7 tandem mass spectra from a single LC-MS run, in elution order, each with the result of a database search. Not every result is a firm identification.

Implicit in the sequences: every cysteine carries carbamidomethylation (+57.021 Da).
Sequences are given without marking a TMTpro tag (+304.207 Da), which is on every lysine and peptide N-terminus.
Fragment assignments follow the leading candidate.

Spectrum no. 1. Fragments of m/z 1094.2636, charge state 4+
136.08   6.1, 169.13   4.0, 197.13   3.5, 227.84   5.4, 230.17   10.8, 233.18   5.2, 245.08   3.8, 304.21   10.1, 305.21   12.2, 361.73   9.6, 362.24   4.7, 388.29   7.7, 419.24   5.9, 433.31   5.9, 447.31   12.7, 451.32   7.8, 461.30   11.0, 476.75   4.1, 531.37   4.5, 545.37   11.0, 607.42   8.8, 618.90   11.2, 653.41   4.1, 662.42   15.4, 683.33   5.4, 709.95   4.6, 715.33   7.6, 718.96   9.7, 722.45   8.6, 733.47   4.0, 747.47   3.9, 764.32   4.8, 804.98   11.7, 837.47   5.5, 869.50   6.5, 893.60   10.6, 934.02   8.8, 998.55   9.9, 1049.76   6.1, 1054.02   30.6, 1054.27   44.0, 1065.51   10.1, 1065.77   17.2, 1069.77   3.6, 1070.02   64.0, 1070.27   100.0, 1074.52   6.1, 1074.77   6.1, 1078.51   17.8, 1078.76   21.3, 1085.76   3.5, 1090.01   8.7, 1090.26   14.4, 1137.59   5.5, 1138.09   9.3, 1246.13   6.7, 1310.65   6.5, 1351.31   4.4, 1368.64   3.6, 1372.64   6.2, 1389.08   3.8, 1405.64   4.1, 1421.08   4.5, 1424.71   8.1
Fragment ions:
451.32: y1 +K
607.42: y2 +R
304.21: y2(2+)
722.45: y3 +D
361.73: y3(2+)
837.47: y4 +D
419.24: y4(2+)
476.75: y5(2+) +D
764.32: y10(2+)
362.24: b1 +G
461.30: b2 +V
893.60: b3 +K
447.31: b3(2+)
545.37: b5(2+) +PV
618.90: b6(2+) +F
662.42: b7(2+) +S
718.96: b8(2+) +I
747.47: b9(2+) +G
804.98: b10(2+) +D
869.50: b11(2+) +E
934.02: b12(2+) +E
998.55: b13(2+) +E
1137.59: b15(2+) +YD
715.33: y10-H3PO4(2+)
653.41: b7-H2O(2+)
709.95: b8-H2O(2+)
433.31: a2
1069.77: precursor-H3PO4(4+)
1090.01: precursor-NH3(4+)
136.08: immonium Y
305.21: intact tag
1090.26: precursor-NH3(4+) isotope
1138.09: b15(2+) isotope
Leading candidate: GVKPVFSIGDEEEYDTDEIDSSSM(ox)S(ph)DDDRK
ID confidence: doubtful
Other candidates: GVKPVFSIGDEEEYDTDEIDSS(ph)SM(ox)SDDDRK, doubtful; GVKPVFSIGDEEEYDTDEIDSSS(ph)M(ox)SDDDRK, doubtful; GVKPVFSIGDEEEYDTDEIDS(ph)SSM(ox)SDDDRK, doubtful
The doubt is over which residue is modified.
Protein: TBC1 domain family member 23 (TBC1D23, Q9NUY8)

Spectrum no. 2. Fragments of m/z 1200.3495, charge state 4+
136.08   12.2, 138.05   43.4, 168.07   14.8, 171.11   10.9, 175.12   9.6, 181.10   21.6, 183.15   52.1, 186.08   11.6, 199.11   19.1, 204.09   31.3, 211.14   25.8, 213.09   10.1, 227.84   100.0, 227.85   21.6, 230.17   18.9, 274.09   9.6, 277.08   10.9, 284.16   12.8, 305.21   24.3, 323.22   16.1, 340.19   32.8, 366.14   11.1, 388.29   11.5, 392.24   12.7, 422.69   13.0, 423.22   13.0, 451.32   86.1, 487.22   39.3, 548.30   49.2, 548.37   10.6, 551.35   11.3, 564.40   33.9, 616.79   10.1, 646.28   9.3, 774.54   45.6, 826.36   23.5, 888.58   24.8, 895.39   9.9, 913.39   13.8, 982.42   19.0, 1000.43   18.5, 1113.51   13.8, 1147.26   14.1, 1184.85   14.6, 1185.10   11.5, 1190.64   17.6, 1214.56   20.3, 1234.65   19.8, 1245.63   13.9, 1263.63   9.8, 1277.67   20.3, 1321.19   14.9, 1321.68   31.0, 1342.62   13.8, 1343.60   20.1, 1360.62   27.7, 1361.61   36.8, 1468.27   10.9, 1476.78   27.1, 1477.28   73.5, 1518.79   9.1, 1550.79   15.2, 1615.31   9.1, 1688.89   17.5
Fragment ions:
451.32: y1 +K
564.40: y2 +L
774.54: y4 +PL
888.58: y5 +N
1190.64: y19(2+)
1277.67: y21(2+) +SS
1321.19: y22(2+) +S
1476.78: y25(2+) +PTL
392.24: b1 +S
646.28: b3 +SS(ph)
1360.62: b10
1468.27: y25-NH3(2+)
548.30: b3-H3PO4
826.36: b5-H2O
913.39: b6-H2O
1000.43: b7-H2O
1113.51: b8-H2O
1214.56: b9-H2O
1342.62: b10-H2O
1343.60: b10-NH3
340.19: int. PIE
487.22: int. PIEM(ox)
305.21: intact tag
1321.68: y22(2+) isotope
1477.28: y25(2+) isotope
Leading candidate: SSS(ph)PTSSLTQPIEM(ox)PTLSSSPTEERPTVGPGQQDNPLLK
ID confidence: leaning
Other candidates: SS(ph)SPTSSLTQPIEM(ox)PTLSSSPTEERPTVGPGQQDNPLLK, doubtful
The doubt is over which residue is modified.
Protein: Lysine-specific demethylase 3B (KDM3B, Q7LBC6)

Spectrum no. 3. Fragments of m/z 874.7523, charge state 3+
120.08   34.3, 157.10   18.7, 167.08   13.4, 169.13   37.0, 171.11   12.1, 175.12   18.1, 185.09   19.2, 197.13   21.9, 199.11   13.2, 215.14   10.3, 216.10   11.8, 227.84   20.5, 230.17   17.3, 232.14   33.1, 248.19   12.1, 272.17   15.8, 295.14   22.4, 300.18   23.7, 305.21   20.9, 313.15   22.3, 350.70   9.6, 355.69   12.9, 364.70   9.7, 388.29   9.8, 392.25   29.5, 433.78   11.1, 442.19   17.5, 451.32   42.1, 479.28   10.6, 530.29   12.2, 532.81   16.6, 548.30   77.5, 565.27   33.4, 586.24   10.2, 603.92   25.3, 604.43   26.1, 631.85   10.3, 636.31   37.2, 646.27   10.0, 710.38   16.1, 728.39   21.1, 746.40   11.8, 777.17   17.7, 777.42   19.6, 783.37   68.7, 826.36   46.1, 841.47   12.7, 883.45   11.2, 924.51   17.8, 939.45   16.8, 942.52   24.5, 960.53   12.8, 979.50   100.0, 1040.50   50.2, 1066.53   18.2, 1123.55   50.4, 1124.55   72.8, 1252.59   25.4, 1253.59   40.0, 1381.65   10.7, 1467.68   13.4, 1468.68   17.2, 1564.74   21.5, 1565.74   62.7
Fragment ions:
175.12: y1 +R
232.14: y2 +G
565.27: y5 +GFE
636.31: y6 +A
783.37: y7 +F
979.50: y9 +PV
1066.53: y10 +S
1123.55: y11 +G
1252.59: y12 +E
1467.68: y14 +SQ
1564.74: y15 +P
392.25: b1 +S
479.28: b2 +S
646.27: b3 +S(ph)
548.30: b3-H3PO4
746.40: b5-H3PO4
826.36: b5-H2O
939.45: b6-H2O
960.53: b7-H3PO4
1040.50: b7-H2O
157.10: int. PS-CO
167.08: int. PS-H2O
169.13: int. PV-CO
171.11: int. PT-CO
185.09: int. PS
197.13: int. PV
199.11: int. PT
215.14: int. TL
216.10: int. SQ
295.14: int. PSQ-H2O
313.15: int. PSQ
442.19: int. PSQE
586.24: int. PSQEGS
120.08: immonium F
305.21: intact tag
1468.68: y14 isotope
Leading candidate: SSS(ph)PTLTPSQEGSPVFAGFEGR
ID confidence: confident
Molecular formula: C105[13C]7H174N27[15N]2O41P | Matched intensity: 62% | Bond coverage: 14 of 21 | Protein: MSL complex subunit 3B (MSL3B, P0C860)

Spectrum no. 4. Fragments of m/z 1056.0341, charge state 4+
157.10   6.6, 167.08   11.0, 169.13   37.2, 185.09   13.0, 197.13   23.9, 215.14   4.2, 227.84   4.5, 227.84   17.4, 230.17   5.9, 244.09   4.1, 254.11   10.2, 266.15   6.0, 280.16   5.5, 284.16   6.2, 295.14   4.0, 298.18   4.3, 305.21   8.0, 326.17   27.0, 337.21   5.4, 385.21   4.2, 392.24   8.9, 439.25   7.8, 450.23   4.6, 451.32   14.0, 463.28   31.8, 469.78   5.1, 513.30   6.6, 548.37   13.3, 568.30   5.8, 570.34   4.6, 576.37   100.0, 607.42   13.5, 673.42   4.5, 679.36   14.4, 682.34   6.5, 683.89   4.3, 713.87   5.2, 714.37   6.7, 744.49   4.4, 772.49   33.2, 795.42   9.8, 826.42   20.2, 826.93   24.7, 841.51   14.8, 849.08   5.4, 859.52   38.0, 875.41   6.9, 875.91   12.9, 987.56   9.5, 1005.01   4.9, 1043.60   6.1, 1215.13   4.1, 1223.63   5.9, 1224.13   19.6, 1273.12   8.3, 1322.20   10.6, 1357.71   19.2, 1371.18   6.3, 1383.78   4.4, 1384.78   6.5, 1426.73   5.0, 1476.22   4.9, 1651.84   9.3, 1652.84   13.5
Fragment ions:
451.32: y1 +K
607.42: y2 +R
987.56: y5 +QHD
1357.71: y9
679.36: y9(2+)
875.41: y12(2+) +PQS(ph)
392.24: b1 +S
463.28: b2 +A
576.37: b3 +L
673.42: b4 +P
772.49: b5 +V
1426.73: y10-H3PO4
713.87: y10-H3PO4(2+)
1651.84: y12-H3PO4
826.42: y12-H3PO4(2+)
1223.63: y19-H3PO4(2+)
841.51: b6-H3PO4
1383.78: b12-H3PO4
548.37: a3
744.49: a5
157.10: int. PS-CO
167.08: int. PS-H2O
169.13: int. PV-CO
185.09: int. PS
197.13: int. PV
244.09: int. EN
280.16: int. PSI-H2O
298.18: int. PSI
326.17: int. PVE
385.21: int. PSIS
439.25: int. PVEI
568.30: int. PVEIE
682.34: int. PVEIEN
305.21: intact tag
714.37: y10-H3PO4(2+) isotope
826.93: y12-H3PO4(2+) isotope
875.91: y12(2+) isotope
1384.78: b12-H3PO4 isotope
1652.84: y12-H3PO4 isotope
Leading candidate: SALPVS(ph)PSISSAPVPVEIENLPQS(ph)PGTDQHDRK
ID confidence: fairly confident
Molecular formula: C165[13C]14H294N44[15N]4O64P2 | Matched intensity: 73% | Bond coverage: 10 of 32 | Protein: Band 4.1-like protein 5 (EPB41L5, Q9HCM4)

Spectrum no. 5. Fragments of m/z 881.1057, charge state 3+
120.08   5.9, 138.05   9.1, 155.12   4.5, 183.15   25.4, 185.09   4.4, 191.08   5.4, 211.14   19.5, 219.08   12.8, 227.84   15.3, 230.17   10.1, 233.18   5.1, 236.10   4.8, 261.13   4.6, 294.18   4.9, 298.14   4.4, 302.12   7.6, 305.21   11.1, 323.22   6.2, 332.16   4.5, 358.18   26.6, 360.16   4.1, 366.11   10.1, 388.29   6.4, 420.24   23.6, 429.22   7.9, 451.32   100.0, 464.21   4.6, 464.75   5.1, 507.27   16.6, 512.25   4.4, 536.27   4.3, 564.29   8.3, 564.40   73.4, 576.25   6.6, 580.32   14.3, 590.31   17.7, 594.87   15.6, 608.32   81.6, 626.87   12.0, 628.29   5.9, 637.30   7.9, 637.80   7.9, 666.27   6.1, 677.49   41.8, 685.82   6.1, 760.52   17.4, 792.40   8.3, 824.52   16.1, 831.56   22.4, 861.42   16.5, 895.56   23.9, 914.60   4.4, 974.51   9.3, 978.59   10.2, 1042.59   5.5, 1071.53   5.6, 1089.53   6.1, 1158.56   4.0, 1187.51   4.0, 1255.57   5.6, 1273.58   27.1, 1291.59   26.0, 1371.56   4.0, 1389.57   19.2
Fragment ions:
451.32: y1 +K
564.40: y2 +L
677.49: y3 +L
824.52: y4 +M(ox)
895.56: y5 +A
1042.59: y6 +M(ox)
626.87: y8(2+) +PL
420.24: b1 +D
507.27: b2 +S
608.32: b3 +T
792.40: b5 +PS
1187.51: b8 +S(ph)LD
1389.57: b10 +SD
760.52: y4-CH4SO
831.56: y5-CH4SO
978.59: y6-CH4SO
594.87: y8-CH4SO(2+)
590.31: b3-H2O
861.42: b6-H3PO4
974.51: b7-H3PO4
1089.53: b8-H3PO4
1291.59: b10-H3PO4
1371.56: b10-H2O
580.32: a3
183.15: int. PL-CO
185.09: int. PS
191.08: int. M(ox)A-CO
211.14: int. PL
219.08: int. M(ox)A
261.13: int. LM(ox)
332.16: int. LM(ox)A
358.18: int. PLM(ox)
366.11: int. M(ox)AM(ox)
429.22: int. PLM(ox)A
576.25: int. PLM(ox)AM(ox)
305.21: intact tag
Leading candidate: DSTPSS(ph)LDSDPLM(ox)AM(ox)LLK
ID confidence: fairly confident
Other candidates: DSTPS(ph)SLDSDPLM(ox)AM(ox)LLK, doubtful
The doubt is over which residue is modified.
Molecular formula: C97[13C]14H188N21[15N]4O41PS2 | Matched intensity: 79% | Bond coverage: 12 of 17 | Protein: Neuron navigator 1 (NAV1, Q8NEY1)

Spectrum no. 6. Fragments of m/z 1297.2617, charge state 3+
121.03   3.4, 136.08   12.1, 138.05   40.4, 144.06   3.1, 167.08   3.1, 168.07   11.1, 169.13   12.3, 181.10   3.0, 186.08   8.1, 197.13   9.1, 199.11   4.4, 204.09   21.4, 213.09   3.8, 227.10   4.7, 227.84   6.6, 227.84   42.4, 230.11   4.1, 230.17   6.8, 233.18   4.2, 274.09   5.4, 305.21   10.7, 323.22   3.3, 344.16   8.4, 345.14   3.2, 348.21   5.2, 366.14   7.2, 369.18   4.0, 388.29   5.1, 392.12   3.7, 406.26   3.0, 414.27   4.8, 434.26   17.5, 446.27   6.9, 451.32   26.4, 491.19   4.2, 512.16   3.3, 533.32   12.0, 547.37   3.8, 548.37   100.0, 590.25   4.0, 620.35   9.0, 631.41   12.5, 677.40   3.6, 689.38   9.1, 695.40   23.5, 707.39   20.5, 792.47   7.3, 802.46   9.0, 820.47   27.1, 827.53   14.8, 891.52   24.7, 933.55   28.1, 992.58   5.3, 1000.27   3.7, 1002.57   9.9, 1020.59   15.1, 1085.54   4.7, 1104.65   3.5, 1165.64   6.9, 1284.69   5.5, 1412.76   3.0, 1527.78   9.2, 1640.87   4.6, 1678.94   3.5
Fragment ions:
451.32: y1 +K
548.37: y2 +P
695.40: y3 +M(ox)
348.21: y3(2+)
891.52: y5 +PV
446.27: y5(2+)
992.58: y6 +T
434.26: b1 +E
533.32: b2 +V
620.35: b3 +S
707.39: b4 +S
820.47: b5 +L
933.55: b6 +L
1020.59: b7 +S
1284.69: b9 +YT
1412.76: b10 +Q
1527.78: b11 +D
1640.87: b12 +L
631.41: y3-CH4SO
677.40: y3-H2O
827.53: y5-CH4SO
414.27: y5-CH4SO(2+)
689.38: b4-H2O
802.46: b5-H2O
1002.57: b7-H2O
1165.64: b8-H2O
406.26: a1
792.47: a5
169.13: int. PV-CO
181.10: int. TP-H2O
197.13: int. PV
199.11: int. TP
230.11: int. TQ
344.16: int. PVM(ox)
345.14: int. TQD
136.08: immonium Y
305.21: intact tag
Leading candidate: EVSSLLSYTQDLTGDGDGEDGDGS(ph)DTPVM(ox)PK
ID confidence: leaning
Other candidates: EVSSLLSYTQDLT(ph)GDGDGEDGDGSDTPVM(ox)PK, doubtful; EVSSLLSYTQDLTGDGDGEDGDGSDT(ph)PVM(ox)PK, doubtful
The doubt is over which residue is modified.
Protein: DNA (cytosine-5)-methyltransferase 3B (DNMT3B, Q9UBC3)

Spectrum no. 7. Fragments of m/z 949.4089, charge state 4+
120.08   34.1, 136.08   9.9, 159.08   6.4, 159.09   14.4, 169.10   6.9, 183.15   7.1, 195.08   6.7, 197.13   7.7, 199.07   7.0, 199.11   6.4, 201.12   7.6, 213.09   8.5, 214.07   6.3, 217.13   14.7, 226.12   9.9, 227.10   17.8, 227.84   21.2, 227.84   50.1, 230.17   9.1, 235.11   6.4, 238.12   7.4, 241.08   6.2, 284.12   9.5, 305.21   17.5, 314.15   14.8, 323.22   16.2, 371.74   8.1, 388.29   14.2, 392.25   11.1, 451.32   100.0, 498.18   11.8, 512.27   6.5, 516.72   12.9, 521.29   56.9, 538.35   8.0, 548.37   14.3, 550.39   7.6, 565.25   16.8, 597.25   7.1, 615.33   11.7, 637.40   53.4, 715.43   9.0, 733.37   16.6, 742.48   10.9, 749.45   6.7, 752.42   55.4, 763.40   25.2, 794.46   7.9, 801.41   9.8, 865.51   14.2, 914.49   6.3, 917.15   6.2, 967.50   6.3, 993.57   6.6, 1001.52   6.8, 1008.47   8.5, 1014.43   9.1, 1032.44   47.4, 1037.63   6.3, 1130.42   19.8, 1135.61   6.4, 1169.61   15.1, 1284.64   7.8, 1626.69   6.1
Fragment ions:
451.32: y1 +K
637.40: y2 +W
752.42: y3 +D
865.51: y4 +I
993.57: y5 +Q
392.25: b1 +S
521.29: b2 +E
733.37: b4 +PD
1130.42: b7 +DS(ph)D
1032.44: b7-H3PO4
159.08: int. TG
199.11: int. EP-CO
213.09: int. PD
227.10: int. EP
235.11: int. FS
284.12: int. GPE
120.08: immonium F
159.09: immonium W
305.21: intact tag
Leading candidate: SEPDDS(ph)DPFSFDGPEIM(ox)GCTGCQIDWK
ID confidence: fairly confident
Molecular formula: C147[13C]14H239N34[15N]4O59PS3 | Matched intensity: 51% | Bond coverage: 9 of 26 | Protein: Nucleosome assembly protein 1-like 1 (NAP1L1, P55209)

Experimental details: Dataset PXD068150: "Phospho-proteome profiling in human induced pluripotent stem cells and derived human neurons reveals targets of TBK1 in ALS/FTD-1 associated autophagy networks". Sample species: Homo sapiens. Conditions of this sample: method: TMTpro 18-plex, Orbitrap HCD MS2. The protease used was trypsin. These are HCD spectra.